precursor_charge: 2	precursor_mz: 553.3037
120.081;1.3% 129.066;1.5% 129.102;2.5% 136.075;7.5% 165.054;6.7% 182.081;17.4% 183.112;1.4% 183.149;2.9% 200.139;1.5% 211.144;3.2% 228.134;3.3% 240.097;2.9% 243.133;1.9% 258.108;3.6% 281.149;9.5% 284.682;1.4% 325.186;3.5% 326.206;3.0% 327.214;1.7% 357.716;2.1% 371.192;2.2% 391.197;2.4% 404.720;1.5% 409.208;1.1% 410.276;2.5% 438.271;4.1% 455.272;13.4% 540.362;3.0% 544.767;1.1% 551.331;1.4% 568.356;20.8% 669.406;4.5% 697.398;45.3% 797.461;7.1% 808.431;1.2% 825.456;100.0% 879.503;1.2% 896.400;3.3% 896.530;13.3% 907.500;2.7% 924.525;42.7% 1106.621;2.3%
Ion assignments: 182.081 y1 | 281.149 y2 | 409.208 y3 | 327.214 b3 | 455.272 b4 | 568.356 b5 | 284.682 b5²⁺ | 697.398 b6 | 825.456 b7 | 924.525 b8 | 391.197 y3-H2O | 551.331 b5-NH3 | 808.431 b7-NH3 | 404.720 b7-NH3²⁺ | 907.500 b8-NH3 | 540.362 a5 | 669.406 a6 | 797.461 a7 | 896.530 a8 | 200.139 int(QV-CO) | 228.134 int(QV) | 240.097 int(EQ-H2O) | 243.133 int(LE) | 258.108 int(EQ) | 371.192 int(QLE) | 136.075 Imm-Y
Candidates, best first:
#1 RVAQLEQVY - near certain
PTMs: none
Formula: C49H80N14O15
Monoisotopic mass: 1104.5928 Da
Precursor mass error: +0.1 ppm
Explained intensity: 88%
Bond coverage: 6 of 8
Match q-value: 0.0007
Protein: Small nuclear ribonucleoprotein Sm D3 (SNRPD3, P62318)
Position in protein: 54-62
Protein's organism: Homo sapiens
Measured neutral mass: 1104.593 Da

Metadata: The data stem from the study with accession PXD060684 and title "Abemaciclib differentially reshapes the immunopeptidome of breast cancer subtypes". Sample source (organism): Homo sapiens. Experimental condition: strain: CAMA-1; material: cell line; health: breast adenocarcinoma (HR+); treatment: abemaciclib. The analysis was done without digesting the sample with a protease. The instrument was LTQ FT.